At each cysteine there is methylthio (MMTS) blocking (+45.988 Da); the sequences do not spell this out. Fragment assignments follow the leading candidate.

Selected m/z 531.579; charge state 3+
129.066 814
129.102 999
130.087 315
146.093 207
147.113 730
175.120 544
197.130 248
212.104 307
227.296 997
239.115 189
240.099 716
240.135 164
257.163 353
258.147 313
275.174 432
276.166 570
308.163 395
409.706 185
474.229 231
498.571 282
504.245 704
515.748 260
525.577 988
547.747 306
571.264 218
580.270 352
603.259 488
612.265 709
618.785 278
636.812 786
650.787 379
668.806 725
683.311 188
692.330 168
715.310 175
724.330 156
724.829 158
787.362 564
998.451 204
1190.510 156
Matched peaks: y1 at 147.113, y2 at 275.174, y6++ at 409.706, y7++ at 474.229, y8++ at 547.747, y9++ at 612.265, y10++ at 668.806, y1-H2O at 129.102, y1-NH3 at 130.087, y2-H2O at 257.163, y2-NH3 at 258.147, y8-CH4SO++ at 515.748, y9-CH4SO++ at 580.270, y9-H2O++ at 603.259, y10-CH4SO++ at 636.812, y11-NH3++ at 724.330, b2-H2O at 239.115, b2-NH3 at 240.099, b10-H2O++ at 650.787, b11-NH3++ at 715.310, parent-H2O+++ at 525.577, y11-NH3++ 13C at 724.829
Possible peptides:
  QQLEM(ox)EREEEQK - 0.99
Monoisotopic mass: 1591.7148 Da | Cleavages seen: 7 of 11 | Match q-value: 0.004 | Observed mass: 1591.715 Da | Residues whose order the peaks leave open: R7-E10

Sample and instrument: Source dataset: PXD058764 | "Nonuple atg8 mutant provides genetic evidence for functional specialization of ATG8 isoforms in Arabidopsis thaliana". The analysed material came from Arabidopsis thaliana. Sample conditions: strain: Col-0; material: seedlings, 7-day-old; extract: streptavidin pull-down of biotinylated proteins, on-bead trypsin digest. The digesting enzyme was trypsin. For these measurements the instrument was Orbitrap Exploris 480 and fragmentation was done by HCD.